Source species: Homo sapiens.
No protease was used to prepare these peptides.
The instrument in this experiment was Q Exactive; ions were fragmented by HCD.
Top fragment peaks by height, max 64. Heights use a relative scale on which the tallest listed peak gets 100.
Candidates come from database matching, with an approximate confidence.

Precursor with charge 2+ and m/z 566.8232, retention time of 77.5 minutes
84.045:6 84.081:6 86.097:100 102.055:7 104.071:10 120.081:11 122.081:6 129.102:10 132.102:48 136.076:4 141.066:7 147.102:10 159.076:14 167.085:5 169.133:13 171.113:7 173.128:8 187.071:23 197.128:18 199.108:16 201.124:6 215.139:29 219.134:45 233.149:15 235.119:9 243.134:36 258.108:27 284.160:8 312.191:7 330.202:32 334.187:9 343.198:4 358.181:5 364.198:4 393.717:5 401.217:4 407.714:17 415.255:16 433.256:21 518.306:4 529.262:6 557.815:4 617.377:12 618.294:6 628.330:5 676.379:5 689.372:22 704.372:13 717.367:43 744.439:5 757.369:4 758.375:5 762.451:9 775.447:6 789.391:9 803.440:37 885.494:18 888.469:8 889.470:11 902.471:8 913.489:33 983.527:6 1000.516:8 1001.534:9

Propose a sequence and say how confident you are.
GEALPHVVPTL (0.99)

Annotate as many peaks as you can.
- imm. E-H2O, 84.045
- imm. L/I, 86.097
- imm. E, 102.055
- y1+, 132.102
- a2+, 159.076
- internal VP-CO, 169.133
- internal PT-CO, 171.113
- b2+, 187.071
- internal VP, 197.128
- internal PT, 199.108
- y2-H2O+, 215.139
- y2+, 233.149
- internal PH, 235.119
- b3+, 258.108
- y3-H2O+, 312.191
- y3+, 330.202
- internal PHV, 334.187
- internal PHVV, 433.256
- p-H2O++, 557.815
- a7+, 676.379
- b7+, 704.372
- y7-H2O+, 744.439
- y7+, 762.451
- a8+, 775.447
- b8+, 803.440
- b10-H2O+, 983.527
- b10+, 1001.534

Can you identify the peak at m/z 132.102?
mz=132.102; ion=y1+; description=the last residue (L), charge 1+

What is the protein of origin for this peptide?
Dynein axonemal assembly factor 5 (DNAAF5, Q86Y56), residues 599 to 609.

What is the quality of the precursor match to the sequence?
The calculated m/z equals 566.8217; accordingly, the error equals +2.7 ppm.

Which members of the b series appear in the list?
b2, b3, b7, b8 and b10.